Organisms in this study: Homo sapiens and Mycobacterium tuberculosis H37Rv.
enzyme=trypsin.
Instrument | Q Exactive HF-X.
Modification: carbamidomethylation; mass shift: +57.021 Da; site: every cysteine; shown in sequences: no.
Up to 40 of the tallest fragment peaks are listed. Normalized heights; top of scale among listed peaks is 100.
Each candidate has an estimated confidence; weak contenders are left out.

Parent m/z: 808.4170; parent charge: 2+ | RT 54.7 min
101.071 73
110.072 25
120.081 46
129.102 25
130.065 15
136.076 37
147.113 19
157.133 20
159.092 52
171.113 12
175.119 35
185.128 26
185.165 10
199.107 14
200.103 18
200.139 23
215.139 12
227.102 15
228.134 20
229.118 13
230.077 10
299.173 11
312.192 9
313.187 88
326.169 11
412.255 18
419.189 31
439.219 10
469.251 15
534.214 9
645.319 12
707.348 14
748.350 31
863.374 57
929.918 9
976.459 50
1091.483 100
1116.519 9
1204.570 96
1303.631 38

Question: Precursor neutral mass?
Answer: Neutral mass = 2 × (m/z − 1.00728) = 1614.819 Da.

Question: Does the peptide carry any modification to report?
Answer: No, none.

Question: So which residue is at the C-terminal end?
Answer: Arginine, i.e. R.

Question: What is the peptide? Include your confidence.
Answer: LAQVLDIDTLDEDR, probability 90%

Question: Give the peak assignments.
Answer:
175.12  y1
419.19  y3
534.21  y4
748.35  y6
863.37  y7
976.46  y8
1091.48  y9
1204.57  y10
1303.63  y11
185.13  b2
313.19  b3
412.26  b4
707.35  y12-H2O²⁺
157.13  a2
200.10  int AQ
200.14  int QV-CO
215.14  int TL
228.13  int QV
229.12  int LD
299.17  int AQV
101.07  imm Q

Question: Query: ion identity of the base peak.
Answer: The ion y9 gives the peak at m/z 1091.483; it corresponds to the last 9 residues (DIDTLDEDR), charge 1+.

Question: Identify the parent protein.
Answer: ESX-1 secretion system protein EccA1 (eccA1, P9WPH9, Mycobacterium tuberculosis), residues 536 to 549.

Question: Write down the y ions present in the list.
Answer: y1, y3, y4, y6, y7, y8, y9, y10 and y11.

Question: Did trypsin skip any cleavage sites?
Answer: Zero missed sites.